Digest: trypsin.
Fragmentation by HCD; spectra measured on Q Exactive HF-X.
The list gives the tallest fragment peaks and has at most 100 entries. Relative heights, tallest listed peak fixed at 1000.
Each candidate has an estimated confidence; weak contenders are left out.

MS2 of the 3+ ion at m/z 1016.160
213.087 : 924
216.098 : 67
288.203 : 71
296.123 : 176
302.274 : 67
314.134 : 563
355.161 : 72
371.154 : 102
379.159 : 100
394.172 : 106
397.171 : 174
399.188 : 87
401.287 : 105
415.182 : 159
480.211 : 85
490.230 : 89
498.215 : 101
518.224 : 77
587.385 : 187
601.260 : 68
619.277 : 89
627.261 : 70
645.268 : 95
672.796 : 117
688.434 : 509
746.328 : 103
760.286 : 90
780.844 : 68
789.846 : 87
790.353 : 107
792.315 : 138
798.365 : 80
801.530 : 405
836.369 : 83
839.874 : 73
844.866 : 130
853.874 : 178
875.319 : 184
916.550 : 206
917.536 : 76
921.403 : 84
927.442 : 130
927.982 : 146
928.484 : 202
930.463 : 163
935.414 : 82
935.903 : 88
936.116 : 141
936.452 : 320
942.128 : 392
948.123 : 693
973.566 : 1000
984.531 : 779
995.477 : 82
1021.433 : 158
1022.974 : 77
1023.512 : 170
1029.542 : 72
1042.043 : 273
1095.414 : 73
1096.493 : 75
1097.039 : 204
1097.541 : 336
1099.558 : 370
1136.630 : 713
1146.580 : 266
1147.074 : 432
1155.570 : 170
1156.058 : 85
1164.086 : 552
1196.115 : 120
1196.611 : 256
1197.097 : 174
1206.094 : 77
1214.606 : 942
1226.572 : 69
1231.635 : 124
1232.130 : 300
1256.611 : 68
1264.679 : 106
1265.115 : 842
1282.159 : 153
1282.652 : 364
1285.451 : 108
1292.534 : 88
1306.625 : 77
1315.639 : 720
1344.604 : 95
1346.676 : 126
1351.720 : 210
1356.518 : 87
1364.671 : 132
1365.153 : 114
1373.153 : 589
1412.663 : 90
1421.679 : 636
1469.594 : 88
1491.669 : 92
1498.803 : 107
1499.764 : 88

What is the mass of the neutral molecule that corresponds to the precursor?
3045.458 Da, the result of (m/z minus 1.00728) times 3.

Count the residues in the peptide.
Residue count: 27.

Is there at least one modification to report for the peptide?
No reportable modification.

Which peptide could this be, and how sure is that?
GFPDTTTEDDIRAEFSQYGDITSVILR (confidence 99%)

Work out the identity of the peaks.
213.087 int(PD), 216.098 int(SQ), 288.203 y2+, 296.123 int(PDT-H2O), 314.134 int(PDT), 379.159 int(SQY), 401.287 y3+, 415.182 int(PDTT), 490.230 a5+, 518.224 b5+, 587.385 y5+, 601.260 b6-H2O+, 619.277 b6+, 645.268 int(PDTTTE), 688.434 y6+, 801.530 y7+, 839.874 b15-NH3++, 916.550 y8+, 927.982 y16++, 928.484 y16++ 13C, 948.123 y25+++, 973.566 y9+, 984.531 y17++, 1042.043 y18++, 1099.558 y19++, 1136.630 y10+, 1155.570 y20-NH3++, 1164.086 y20++, 1206.094 y21-NH3++, 1214.606 y21++, 1256.611 y22-NH3++, 1264.679 y11+, 1265.115 y22++, 1306.625 y23-H2O++, 1315.639 y23++, 1351.720 y12+, 1364.671 y24-NH3++, 1373.153 y24++, 1412.663 y25-H2O++, 1421.679 y25++, 1498.803 y13+